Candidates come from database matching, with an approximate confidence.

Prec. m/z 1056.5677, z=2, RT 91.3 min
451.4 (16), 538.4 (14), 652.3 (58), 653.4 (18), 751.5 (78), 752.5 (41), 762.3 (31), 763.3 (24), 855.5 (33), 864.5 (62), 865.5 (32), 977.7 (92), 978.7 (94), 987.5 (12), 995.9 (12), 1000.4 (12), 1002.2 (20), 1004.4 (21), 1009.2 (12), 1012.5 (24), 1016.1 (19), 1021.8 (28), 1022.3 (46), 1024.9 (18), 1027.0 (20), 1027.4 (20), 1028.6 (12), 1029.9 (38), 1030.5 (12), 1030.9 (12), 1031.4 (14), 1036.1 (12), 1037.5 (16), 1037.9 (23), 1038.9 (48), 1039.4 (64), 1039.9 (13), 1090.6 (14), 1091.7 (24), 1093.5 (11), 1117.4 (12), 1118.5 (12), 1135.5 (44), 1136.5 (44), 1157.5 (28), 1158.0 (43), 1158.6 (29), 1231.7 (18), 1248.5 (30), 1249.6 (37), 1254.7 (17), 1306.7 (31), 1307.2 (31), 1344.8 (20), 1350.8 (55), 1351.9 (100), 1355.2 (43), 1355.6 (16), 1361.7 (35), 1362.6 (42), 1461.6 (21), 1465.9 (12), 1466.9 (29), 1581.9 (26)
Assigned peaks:
| m/z | ion |
|---|---|
| 451.4 | y1+ |
| 538.4 | y2+ |
| 652.3 | y3+ |
| 653.4 | y3+ iso1 |
| 751.5 | y4+ |
| 752.5 | y4+ iso1 |
| 762.3 | b7+ |
| 864.5 | y5+ |
| 865.5 | y5+ iso1 |
| 977.7 | y6+ |
| 1004.4 | b9-H2O+ |
| 1022.3 | b9+ |
| 1090.6 | y7+ |
| 1117.4 | b10-H2O+ |
| 1135.5 | b10+ |
| 1248.5 | b11+ |
| 1350.8 | y9+ |
| 1361.7 | b12+ |
| 1465.9 | y10+ |
Likeliest peptide: MEASLDDPYILIVNSK[TMTpro] (99%)
Molecular formula: C88[13C]7H155N19[15N]2O30S | Theoretical neutral mass: 2111.1145 Da | Bonds covered: 9 of 15 | Taxon: Streptomyces formicae | Order not fixed by the main ion series: M1-D6, P8-Y9

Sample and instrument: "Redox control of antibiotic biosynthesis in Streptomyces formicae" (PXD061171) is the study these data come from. Sample from Streptomyces formicae. Protein cleavage by trypsin. Note that the data were acquired on Orbitrap Eclipse with CID fragmentation. MS2 resolution: low (0.5 m/z tolerance).